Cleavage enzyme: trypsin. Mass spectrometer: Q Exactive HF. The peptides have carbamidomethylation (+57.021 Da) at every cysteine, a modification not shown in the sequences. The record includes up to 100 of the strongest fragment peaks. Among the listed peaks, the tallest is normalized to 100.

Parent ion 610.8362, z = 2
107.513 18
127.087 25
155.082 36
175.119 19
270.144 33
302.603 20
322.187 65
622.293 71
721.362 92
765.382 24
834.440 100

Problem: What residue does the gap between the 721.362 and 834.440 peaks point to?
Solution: The step is 113.078; leucine or isoleucine (L/I) has residue mass 113.084 and matches it.

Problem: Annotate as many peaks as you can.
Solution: y1 +R (175.119) | y2 +F (322.187) | y5 +GQD (622.293) | y6 +V (721.362) | y7 +L (834.440) | b3-H2O (270.144)

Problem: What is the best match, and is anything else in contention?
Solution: VSTVLVGQDFR
ID confidence: very strong, 99%

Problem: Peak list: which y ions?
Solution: y1, y2, y5, y6 and y7.